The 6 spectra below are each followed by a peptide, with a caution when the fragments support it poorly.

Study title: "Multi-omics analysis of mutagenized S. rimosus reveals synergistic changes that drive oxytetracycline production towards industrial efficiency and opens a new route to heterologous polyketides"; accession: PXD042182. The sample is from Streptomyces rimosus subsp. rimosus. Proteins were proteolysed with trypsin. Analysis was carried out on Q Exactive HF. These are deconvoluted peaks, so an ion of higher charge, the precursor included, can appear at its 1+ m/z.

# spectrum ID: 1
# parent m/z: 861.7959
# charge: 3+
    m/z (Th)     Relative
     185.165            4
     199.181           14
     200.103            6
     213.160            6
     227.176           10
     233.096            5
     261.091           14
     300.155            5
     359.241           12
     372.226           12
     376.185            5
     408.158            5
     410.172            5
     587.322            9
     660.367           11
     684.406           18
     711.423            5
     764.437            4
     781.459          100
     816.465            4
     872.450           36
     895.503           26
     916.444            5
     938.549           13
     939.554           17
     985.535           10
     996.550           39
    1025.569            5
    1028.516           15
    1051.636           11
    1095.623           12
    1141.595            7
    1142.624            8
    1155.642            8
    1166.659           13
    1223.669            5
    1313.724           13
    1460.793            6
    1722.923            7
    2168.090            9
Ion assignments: 359.241 is y3; 684.406 is y6; 781.459 is y7; 895.503 is y8; 996.550 is y9; 1095.623 is y10; 1223.669 is y11; 227.176 is b2; 1028.516 is b8; 1141.595 is b9; 764.437 is y7-NH3; 199.181 is a2; 200.103 is internal AQ; 300.155 is internal LDA; 376.185 is internal LFD
Sequences that fit: {"LLFDYFTQLFAQVTNPPLDAIR as its M+1 isotope": "90%"}
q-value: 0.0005
Measured neutral mass: 2582.366 Da (M+1 peak)

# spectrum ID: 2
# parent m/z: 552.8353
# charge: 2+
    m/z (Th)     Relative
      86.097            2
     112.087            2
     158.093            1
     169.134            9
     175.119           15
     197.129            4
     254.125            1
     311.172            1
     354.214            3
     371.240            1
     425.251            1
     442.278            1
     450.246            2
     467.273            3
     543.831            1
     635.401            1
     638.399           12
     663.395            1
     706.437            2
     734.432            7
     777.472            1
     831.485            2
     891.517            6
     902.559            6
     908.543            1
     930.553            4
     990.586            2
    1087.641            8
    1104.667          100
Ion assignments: 175.119 is y1; 371.240 is y3; 442.278 is y4; 638.399 is y6; 908.543 is y8; 197.129 is b2; 311.172 is b3; 467.273 is b4; 663.395 is b6; 734.432 is b7; 831.485 is b8; 930.553 is b9; 158.093 is y1-NH3; 354.214 is y3-NH3; 425.251 is y4-NH3; 777.472 is y7-NH3; 891.517 is y8-NH3; 990.586 is y9-NH3; 450.246 is b4-NH3; 169.134 is a2; 635.401 is a6; 706.437 is a7; 902.559 is a9; 543.831 is parent-H2O 2+; 1104.667 is parent; 112.087 is immonium R-NH3
Sequences that fit: {"PVNRPVAPVR": "99%"}
Precursor mass error: -0.3 ppm
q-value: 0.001
Measured neutral mass: 1103.656 Da

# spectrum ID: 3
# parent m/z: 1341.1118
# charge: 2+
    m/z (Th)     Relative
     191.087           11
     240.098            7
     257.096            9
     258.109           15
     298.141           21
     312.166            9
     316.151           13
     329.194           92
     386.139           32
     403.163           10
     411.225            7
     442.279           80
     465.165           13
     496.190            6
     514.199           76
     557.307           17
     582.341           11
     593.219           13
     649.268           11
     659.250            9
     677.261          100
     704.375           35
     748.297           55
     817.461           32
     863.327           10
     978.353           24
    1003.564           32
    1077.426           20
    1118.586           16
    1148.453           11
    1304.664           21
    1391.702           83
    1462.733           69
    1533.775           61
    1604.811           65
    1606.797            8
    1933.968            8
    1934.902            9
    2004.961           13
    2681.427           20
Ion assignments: 329.194 is y3; 442.279 is y4; 557.307 is y5; 704.375 is y6; 817.461 is y7; 1003.564 is y9; 1118.586 is y10; 1304.664 is y11; 1391.702 is y12; 1462.733 is y13; 1533.775 is y14; 1604.811 is y15; 2004.961 is y19; 257.096 is b2; 386.139 is b3; 514.199 is b4; 677.261 is b5; 748.297 is b6; 863.327 is b7; 978.353 is b8; 1077.426 is b9; 1148.453 is b10; 312.166 is y3-NH3; 496.190 is b4-H2O; 659.250 is b5-H2O; 649.268 is a5; 240.098 is internal EQ-H2O; 258.109 is internal EQ; 465.165 is internal YADD
Sequences that fit: {"C[Pyro-carbamidomethyl]LEQYADDVAAASWDSVIFDLPGR": "75%"}
Measured neutral mass: 2680.209 Da

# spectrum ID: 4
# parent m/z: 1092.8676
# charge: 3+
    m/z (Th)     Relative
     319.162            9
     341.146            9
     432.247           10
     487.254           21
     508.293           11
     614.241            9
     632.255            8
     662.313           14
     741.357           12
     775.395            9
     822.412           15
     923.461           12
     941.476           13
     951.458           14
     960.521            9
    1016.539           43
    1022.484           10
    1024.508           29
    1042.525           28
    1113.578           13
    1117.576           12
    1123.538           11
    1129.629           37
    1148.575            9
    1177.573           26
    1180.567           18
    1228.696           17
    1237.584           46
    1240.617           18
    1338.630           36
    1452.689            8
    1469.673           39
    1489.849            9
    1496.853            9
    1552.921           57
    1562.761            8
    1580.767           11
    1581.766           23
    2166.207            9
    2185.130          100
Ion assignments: 508.293 is y4; 822.412 is y7; 951.458 is y8; 1022.484 is y9; 1123.538 is y10; 1180.567 is y11; 1237.584 is y12; 1338.630 is y13; 1469.673 is y14; 741.357 is b6; 941.476 is b8; 1042.525 is b9; 1240.617 is b11; 1452.689 is b13; 1580.767 is b15; 923.461 is b8-H2O; 1024.508 is b9-H2O; 1562.761 is b15-H2O; 341.146 is internal PDGA; 1581.766 is b15 isotope
Sequences that fit: {"VLDHFESLTPTPDGALLMTGGTAEQGEGLYR as its M+1 isotope": "99%"}
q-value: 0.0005
Measured neutral mass: 3275.581 Da (M+1 peak)

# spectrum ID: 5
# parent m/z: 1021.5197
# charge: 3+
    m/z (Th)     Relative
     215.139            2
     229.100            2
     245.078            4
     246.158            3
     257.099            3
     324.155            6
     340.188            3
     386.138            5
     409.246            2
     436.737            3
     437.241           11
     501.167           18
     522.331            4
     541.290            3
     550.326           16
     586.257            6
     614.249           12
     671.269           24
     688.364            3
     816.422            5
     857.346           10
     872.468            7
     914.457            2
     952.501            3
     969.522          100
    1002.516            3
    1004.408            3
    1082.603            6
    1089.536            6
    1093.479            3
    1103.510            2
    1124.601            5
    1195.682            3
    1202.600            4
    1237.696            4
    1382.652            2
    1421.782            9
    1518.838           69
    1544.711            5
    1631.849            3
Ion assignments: 246.158 is y2; 872.468 is y8; 436.737 is y8 2+; 969.522 is y9; 1082.603 is y10; 1195.682 is y11; 1421.782 is y13; 1518.838 is y14; 257.099 is b2; 386.138 is b3; 501.167 is b4; 614.249 is b5; 671.269 is b6; 857.346 is b7; 1004.408 is b8; 1544.711 is b13; 952.501 is y9-NH3; 229.100 is a2; 586.257 is a5; 245.078 is internal ED; 324.155 is internal PPE; 340.188 is internal PEL; 437.241 is internal IPPE; 550.326 is internal PPELI
Sequences that fit: {"C[Pyro-carbamidomethyl]LEDLGWFVVDNIPPELIPPMVELGAR": "75%"}
Measured neutral mass: 3061.537 Da

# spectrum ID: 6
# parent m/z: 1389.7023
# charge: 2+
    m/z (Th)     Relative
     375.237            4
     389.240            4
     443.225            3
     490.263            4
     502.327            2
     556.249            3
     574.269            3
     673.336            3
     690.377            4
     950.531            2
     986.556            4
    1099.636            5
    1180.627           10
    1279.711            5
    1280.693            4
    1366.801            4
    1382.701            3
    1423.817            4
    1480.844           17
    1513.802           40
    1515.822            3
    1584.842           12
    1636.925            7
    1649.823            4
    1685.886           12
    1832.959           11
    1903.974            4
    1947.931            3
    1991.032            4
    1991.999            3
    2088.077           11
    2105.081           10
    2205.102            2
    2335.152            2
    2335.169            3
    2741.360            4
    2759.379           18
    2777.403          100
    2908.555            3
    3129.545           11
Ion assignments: 375.237 is y3; 490.263 is y4; 690.377 is y6; 950.531 is y8; 1180.627 is y10; 1279.711 is y11; 1513.802 is y13; 1584.842 is y14; 1685.886 is y15; 1832.959 is y16; 1903.974 is y17; 1991.032 is y18; 2105.081 is y19; 2335.169 is y21; 443.225 is b5; 574.269 is b6; 673.336 is b7; 556.249 is b6-H2O; 2777.403 is parent
Sequences that fit: {"ATAQAMVNSAFTAPHVTEFITVDVTR as its M+1 isotope": "99%"}
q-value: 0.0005
Measured neutral mass: 2777.390 Da (M+1 peak)